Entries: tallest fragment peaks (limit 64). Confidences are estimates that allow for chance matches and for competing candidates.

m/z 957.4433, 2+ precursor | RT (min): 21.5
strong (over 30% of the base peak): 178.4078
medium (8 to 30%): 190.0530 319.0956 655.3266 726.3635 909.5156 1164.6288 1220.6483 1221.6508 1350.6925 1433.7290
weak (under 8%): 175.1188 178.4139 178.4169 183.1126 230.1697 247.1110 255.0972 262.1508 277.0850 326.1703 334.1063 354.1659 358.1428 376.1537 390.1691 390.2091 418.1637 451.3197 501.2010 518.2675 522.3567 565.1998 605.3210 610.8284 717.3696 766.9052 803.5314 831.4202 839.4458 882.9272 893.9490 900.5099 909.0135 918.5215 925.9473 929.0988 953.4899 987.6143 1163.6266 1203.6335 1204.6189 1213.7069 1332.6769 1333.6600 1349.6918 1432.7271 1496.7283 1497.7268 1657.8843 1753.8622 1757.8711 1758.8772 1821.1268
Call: [Acetyl]-M[Oxidation]EVM[Oxidation]EGPLNLAHQQSR
Reliability: 0.99
Mods: acetylation on the N-terminus, oxidation on M1 and oxidation on M4; Elemental formula: C78H128N24O28S2; Explained intensity: 37%; Bonds covered: 14 of 15; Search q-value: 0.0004; Organism: Homo sapiens; Observed mass: 1912.872 Da
Annotated peaks: 175.12 y1 +R, 262.15 y2 +S, 390.21 y3 +Q, 518.27 y4 +Q, 655.33 y5 +H, 726.36 y6 +A, 839.45 y7 +L, 953.49 y8 +N, 1163.63 y10 +PL, 1220.65 y11 +G, 610.83 y11^2+, 1349.69 y12 +E, 1496.73 y13 +M[Oxidation], 190.05 b1 +[Acetyl]-M[Oxidation], 319.10 b2 +E, 418.16 b3 +V, 565.20 b4 +M[Oxidation], 1432.73 y13-CH4SO, 255.10 b2-CH4SO, 354.17 b3-CH4SO, 501.20 b4-CH4SO, 390.17 a3, 334.11 M[Oxidation]EG internal, 358.14 EVM[Oxidation]-H2O internal, 376.15 EVM[Oxidation] internal, 1164.63 y10 13C

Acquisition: The origin of the sample is Homo sapiens. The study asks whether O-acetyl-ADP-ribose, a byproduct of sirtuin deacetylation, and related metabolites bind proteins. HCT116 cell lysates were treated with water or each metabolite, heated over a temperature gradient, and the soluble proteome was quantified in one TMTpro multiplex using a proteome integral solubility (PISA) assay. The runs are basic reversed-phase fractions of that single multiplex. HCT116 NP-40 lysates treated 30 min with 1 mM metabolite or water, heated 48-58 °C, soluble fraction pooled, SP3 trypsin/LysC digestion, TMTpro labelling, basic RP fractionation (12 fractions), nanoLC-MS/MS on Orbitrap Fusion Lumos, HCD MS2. Sample conditions: strain: HCT116; material: cell lysate; extract: soluble fraction after 48-58 °C heat gradient; multiplexed treatments: water control, O-acetyl-ADP-ribose, ADP-ribose, nicotinamide, NAD, AMP (1 mM each). Digestion: trypsin. Data were collected with HCD fragmentation on Orbitrap Fusion Lumos.